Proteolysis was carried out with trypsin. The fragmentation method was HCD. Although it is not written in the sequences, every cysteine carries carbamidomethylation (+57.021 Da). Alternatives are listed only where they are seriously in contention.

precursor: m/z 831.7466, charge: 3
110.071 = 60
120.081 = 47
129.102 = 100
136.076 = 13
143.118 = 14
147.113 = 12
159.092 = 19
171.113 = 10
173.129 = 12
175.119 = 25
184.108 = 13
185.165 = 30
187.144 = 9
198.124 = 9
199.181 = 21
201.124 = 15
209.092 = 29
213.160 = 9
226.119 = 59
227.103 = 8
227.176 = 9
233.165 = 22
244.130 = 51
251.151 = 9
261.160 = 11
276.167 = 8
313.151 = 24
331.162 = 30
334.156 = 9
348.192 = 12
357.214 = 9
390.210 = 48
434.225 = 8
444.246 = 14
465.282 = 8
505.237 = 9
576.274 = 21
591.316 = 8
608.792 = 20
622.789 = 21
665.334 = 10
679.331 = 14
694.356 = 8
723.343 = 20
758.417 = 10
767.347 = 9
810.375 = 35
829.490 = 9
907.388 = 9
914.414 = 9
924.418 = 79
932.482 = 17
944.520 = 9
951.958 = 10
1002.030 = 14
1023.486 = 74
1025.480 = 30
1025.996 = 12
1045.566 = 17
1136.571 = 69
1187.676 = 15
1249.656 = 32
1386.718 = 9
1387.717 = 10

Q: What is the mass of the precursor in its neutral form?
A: Result 2492.218 Da; calc: (m/z − 1.00728) × 3.

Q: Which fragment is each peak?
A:
- y1 +R, 175.12
- y2 +T, 276.17
- y3 +N, 390.21
- y4 +D, 505.24
- y5 +A, 576.27
- y6 +F, 723.34
- y7 +S, 810.38
- y8 +N, 924.42
- y9 +V, 1023.49
- y10 +L, 1136.57
- y11 +L, 1249.66
- y12 +H, 1386.72
- y16^2, 951.96
- b2 +DK, 244.13
- b3 +S, 331.16
- b4 +L, 444.25
- b5 +F, 591.32
- b10^2, 622.79
- b11^2 +L, 679.33
- y8-NH3, 907.39
- b2-H2O, 226.12
- b2-NH3, 227.10
- b3-H2O, 313.15
- internal-SL-CO, 173.13
- internal-LV-CO, 185.17
- internal-LL-CO, 199.18
- internal-SL, 201.12
- internal-LV, 213.16
- internal-LL, 227.18
- internal-LF-CO, 233.17
- internal-HL, 251.15
- internal-LF, 261.16
- internal-FW, 334.16
- internal-SLF, 348.19
- H immonium, 110.07
- F immonium, 120.08
- W immonium, 159.09
- y12+i, 1387.72

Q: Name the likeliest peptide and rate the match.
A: DKSLFWENSHLLVNSFADNTR (prob. 99%)

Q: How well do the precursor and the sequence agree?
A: Theoretical m/z 831.7434; mass error +3.8 ppm.

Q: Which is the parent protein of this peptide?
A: ADP-ribosyl cyclase/cyclic ADP-ribose hydrolase 2 (BST1, Q10588), residues 104 to 124.

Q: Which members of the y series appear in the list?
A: y1, y2, y3, y4, y5, y6, y7, y8, y9, y10, y11, y12 and y16.

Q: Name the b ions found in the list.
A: b2, b3, b4, b5, b10 and b11.